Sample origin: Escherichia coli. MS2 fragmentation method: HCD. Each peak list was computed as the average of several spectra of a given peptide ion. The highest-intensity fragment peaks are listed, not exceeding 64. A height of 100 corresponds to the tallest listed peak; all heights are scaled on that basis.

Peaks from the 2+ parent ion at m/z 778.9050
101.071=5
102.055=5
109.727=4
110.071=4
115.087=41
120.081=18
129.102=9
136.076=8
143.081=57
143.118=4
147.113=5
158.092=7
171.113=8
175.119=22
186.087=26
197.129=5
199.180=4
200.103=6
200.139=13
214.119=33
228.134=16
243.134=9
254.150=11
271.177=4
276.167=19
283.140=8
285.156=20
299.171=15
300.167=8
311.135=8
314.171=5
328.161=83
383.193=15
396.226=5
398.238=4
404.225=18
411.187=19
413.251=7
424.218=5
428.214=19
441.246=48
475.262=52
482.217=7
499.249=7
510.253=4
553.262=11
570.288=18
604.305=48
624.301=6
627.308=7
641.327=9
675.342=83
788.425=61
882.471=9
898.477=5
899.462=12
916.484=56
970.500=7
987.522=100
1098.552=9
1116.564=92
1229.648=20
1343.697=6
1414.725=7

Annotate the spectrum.
175.119 [y1+] | 276.167 [y2+] | 404.225 [y3+] | 475.262 [y4+] | 604.305 [y5+] | 675.342 [y6+] | 788.425 [y7+] | 916.484 [y8+] | 987.522 [y9+] | 1116.564 [y10+] | 1229.648 [y11+] | 1343.697 [y12+] | 1414.725 [y13+] | 143.081 [b1+] | 214.119 [b2+] | 328.161 [b3+] | 441.246 [b4+] | 570.288 [b5+] | 641.327 [b6+] | 882.471 [b8+] | 158.092 [y1-NH3+] | 898.477 [y8-H2O+] | 899.462 [y8-NH3+] | 970.500 [y9-NH3+] | 1098.552 [y10-H2O+] | 311.135 [b3-NH3+] | 424.218 [b4-NH3+] | 553.262 [b5-NH3+] | 624.301 [b6-NH3+] | 115.087 [a1+] | 300.167 [a3+] | 413.251 [a4+] | 186.087 [int AN] | 200.103 [int AQ] | 200.139 [int NL-CO] | 228.134 [int NL] | 243.134 [int LE] | 299.171 [int ANL] | 314.171 [int LEA] | 428.214 [int ANLE] | 101.071 [imm. Q] | 102.055 [imm. E]

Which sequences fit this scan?
(carb)-VANLEAQLAEAQTR (prob. 99%)

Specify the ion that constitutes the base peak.
The ion observed at m/z 987.522 is y9+. It represents the last 9 residues (AQLAEAQTR), charge 1+.